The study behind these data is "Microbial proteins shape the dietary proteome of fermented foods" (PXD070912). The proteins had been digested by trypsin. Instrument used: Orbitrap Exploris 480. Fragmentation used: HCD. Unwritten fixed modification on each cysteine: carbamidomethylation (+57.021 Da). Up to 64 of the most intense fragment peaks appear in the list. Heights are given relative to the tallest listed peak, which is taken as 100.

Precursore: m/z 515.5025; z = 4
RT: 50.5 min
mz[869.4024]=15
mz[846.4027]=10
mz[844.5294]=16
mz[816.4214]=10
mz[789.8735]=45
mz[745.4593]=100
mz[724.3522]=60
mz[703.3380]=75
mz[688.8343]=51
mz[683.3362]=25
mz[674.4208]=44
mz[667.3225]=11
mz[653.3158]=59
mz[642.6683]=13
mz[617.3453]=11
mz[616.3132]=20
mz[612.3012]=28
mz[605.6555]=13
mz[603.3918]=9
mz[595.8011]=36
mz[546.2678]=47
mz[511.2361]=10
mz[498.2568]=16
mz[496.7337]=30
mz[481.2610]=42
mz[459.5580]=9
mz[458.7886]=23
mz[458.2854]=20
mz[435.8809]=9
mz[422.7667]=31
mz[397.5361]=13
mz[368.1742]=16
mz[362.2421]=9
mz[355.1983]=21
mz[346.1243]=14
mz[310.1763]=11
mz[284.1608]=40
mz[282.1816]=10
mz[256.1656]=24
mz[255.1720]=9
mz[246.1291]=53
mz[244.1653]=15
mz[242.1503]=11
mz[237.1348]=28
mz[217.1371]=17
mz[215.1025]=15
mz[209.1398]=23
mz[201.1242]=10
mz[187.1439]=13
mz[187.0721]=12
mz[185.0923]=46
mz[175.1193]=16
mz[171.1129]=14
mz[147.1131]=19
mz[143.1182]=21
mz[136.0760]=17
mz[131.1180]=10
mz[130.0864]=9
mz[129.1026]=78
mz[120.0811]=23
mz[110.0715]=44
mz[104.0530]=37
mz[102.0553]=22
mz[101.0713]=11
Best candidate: HVMIMAADVVKEEDCRR (prob. 0.99)
Monoisotopic mass: 2057.9809 Da
Error: +0.0 ppm
Bond coverage: 11 of 16
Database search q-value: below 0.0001
Peak identities: y_1 175.1193; y_3(2+) 246.1291; y_7(2+) 496.7337; y_8(2+) 546.2678; y_9(2+) 595.8011; y_9(3+) 397.5361; y_10(2+) 653.3158; y_10(3+) 435.8809; y_11(2+) 688.8343; y_11(3+) 459.5580; y_12(2+) 724.3522; y_13(2+) 789.8735; b_2 237.1348; b_3 368.1742; b_4 481.2610; b_5 612.3012; b_6 683.3362; b_8 869.4024; a_2 209.1398; internal AD 187.0721; internal DV 215.1025; imm(E) 102.0553; imm(M) 104.0530; imm(H) 110.0715